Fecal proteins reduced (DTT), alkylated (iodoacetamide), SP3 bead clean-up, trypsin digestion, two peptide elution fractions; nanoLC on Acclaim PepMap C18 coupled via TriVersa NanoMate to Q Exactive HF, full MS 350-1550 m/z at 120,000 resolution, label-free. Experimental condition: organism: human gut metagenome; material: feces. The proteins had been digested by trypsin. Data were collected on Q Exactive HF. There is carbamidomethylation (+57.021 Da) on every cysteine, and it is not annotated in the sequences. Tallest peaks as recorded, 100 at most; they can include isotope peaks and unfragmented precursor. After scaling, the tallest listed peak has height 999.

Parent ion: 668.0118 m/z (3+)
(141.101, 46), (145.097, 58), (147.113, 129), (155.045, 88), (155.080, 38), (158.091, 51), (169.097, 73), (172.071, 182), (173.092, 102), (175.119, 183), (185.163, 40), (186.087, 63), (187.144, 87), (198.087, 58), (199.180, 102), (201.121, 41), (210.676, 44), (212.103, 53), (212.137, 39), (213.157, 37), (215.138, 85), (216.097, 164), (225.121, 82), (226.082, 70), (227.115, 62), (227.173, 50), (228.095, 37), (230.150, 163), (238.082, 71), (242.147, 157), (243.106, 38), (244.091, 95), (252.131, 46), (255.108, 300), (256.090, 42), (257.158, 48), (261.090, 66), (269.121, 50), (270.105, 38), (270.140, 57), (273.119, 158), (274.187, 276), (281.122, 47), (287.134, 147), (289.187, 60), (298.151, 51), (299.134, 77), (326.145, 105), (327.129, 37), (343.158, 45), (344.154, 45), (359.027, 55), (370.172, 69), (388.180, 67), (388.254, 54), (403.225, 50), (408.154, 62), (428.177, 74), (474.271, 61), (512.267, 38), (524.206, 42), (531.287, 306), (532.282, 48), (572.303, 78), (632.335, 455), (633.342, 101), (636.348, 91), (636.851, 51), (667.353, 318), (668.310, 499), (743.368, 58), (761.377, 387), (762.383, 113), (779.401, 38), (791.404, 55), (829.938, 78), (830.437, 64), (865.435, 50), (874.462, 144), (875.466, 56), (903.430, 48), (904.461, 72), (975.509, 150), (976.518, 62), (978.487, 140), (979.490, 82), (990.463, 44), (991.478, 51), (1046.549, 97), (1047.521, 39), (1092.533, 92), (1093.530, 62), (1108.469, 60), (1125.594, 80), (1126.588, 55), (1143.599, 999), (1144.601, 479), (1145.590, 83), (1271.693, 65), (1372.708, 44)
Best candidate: GNTATNATKPATLETGAEVR
Estimated confidence: secure, 99%
Modifications: none | Molecular formula: C82H140N26O32 | Theoretical neutral mass: 2001.0127 Da | Mass error: +0.4 ppm | Bonds covered: 15 of 19 | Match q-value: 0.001
Fragment annotation:
1143.599  y11
1144.601  y11+i
632.335  y6
761.377  y7
531.287  y5
255.108  b3-H2O
274.187  y2
175.119  y1
172.071  b2
216.097  int NT
230.150  int TK
273.119  b3
975.509  y9
287.134  int NTA
874.462  y8
762.383  y7+i
326.145  b4-H2O
173.092  int TA
633.342  y6+i
1046.549  y10
636.348  y12^2
155.045  b2-NH3
187.144  int TL-CO
215.138  int TL
1125.594  y11-H2O
572.303  y11^2
829.938  y16^2
428.177  b5-NH3
169.097  int PA
388.180  int NTAT
1271.693  y12
830.437  y16^2+i
186.087  int NA
976.518  y9+i
474.271  y4
743.368  y7-H2O
198.087  int NT-H2O
145.097  int TA-CO
875.466  y8+i
1126.588  y11-H2O+i
158.091  y1-NH3
636.851  y12^2+i
403.225  y3
257.158  y2-NH3
141.101  int PA-CO
344.154  b4
256.090  b3-NH3
212.137  int TK-H2O
155.080  int TA-H2O
512.267  int PATLE
327.129  b4-NH3